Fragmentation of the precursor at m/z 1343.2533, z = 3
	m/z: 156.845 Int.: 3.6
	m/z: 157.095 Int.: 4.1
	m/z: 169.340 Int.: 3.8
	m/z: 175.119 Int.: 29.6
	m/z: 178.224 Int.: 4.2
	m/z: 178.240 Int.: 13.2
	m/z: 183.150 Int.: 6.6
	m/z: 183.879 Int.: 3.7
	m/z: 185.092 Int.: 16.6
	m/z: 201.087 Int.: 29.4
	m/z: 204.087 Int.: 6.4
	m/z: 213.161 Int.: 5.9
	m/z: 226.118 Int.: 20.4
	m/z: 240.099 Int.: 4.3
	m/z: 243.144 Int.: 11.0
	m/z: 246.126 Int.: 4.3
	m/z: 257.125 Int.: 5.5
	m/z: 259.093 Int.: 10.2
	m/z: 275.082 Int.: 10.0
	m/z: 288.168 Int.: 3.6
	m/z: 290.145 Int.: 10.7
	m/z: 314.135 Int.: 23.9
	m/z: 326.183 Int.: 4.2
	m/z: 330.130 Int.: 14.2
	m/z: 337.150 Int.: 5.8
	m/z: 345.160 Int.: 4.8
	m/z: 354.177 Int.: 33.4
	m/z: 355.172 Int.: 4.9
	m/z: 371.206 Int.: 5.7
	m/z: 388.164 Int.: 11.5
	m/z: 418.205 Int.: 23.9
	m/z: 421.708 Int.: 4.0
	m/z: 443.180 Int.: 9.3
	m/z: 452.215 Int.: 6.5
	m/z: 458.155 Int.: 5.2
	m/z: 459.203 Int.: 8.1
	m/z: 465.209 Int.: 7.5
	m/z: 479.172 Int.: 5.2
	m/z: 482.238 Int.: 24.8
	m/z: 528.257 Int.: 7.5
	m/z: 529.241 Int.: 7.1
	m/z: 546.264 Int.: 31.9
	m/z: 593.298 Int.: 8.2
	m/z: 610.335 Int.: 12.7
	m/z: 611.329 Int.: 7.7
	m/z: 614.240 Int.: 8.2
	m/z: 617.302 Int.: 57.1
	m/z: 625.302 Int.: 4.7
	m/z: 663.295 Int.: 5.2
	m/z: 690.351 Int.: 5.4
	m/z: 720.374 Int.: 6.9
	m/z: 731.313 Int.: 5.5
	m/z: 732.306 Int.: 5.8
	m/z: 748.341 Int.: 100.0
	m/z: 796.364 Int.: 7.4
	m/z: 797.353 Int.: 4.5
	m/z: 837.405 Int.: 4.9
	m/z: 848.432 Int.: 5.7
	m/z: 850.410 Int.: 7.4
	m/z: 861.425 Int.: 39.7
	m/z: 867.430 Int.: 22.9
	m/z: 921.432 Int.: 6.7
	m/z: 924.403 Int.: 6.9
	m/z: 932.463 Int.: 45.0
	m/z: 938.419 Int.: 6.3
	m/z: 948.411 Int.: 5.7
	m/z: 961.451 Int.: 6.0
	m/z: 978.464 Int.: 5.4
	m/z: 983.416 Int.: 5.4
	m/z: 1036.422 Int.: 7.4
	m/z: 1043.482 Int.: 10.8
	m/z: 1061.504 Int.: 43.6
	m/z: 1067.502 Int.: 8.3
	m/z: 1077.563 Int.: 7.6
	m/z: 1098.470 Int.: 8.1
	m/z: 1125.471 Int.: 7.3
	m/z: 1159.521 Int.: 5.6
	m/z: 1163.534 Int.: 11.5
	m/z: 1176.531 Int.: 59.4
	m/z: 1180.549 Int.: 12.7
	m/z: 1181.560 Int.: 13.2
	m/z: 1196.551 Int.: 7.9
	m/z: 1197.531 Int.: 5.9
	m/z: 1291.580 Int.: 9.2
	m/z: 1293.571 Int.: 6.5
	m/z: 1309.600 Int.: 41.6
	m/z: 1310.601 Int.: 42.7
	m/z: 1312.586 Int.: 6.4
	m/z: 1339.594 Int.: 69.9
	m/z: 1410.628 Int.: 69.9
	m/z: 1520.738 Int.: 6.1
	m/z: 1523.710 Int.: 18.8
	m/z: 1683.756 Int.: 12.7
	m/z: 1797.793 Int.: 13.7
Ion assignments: y1 (175.12), y2 (290.15), y3 (418.21), y4 (546.26), y5 (617.30), y6 (748.34), y7 (861.43), y8 (932.46), y9 (1061.50), y10 (1176.53), y11 (1339.59), y12 (1410.63), y13 (1523.71), y14 (1683.76), y15 (1797.79), y19^2 (1125.47), b2 (185.09), b3 (314.14), b4 (443.18), b8 (924.40), b10 (1180.55), b11 (1309.60), y4-H2O (528.26), y4-NH3 (529.24), y6-NH3 (731.31), b10-NH3 (1163.53), b11-H2O (1291.58), a2 (157.10), precursor-H3PO4^3 (1310.60), int(AE) (201.09), int(PQ) (226.12), int(QQ) (257.13), int(EE) (259.09), int(NC(cam)) (275.08), int(AEE) (330.13), int(C(cam)LA) (345.16), int(PQQ) (354.18), int(NC(cam)L) (388.16), int(NC(cam)LA) (459.20), int(PQQQ) (482.24), int(PQQQK) (610.34), b10+i (1181.56)
Sequence: (ac)-AAEEPQQQKQEPLGSDS(ph)EGVNC(cam)LAYDEAIMAQQDR
Reliability: tentative
Alternative assignments: (ac)-AAEEPQQQKQEPLGS(ph)DSEGVNC(cam)LAYDEAIMAQQDR (tentative)
Localization is not certain.
Source protein: Ubiquitin thioesterase OTUB1 (Otub1, Q7TQI3)

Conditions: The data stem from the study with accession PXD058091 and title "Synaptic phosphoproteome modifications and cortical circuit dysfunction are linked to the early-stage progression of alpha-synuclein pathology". Sample species: Mus musculus. Sample details: strain: C57; material: sensorimotor cortex homogenate; treatment: alpha-synuclein preformed fibrils; time: 3 months post-injection; extract: phosphopeptide enrichment (PolyMAC). The enzyme used for digestion was trypsin. Data were collected with HCD fragmentation on Orbitrap Fusion Lumos.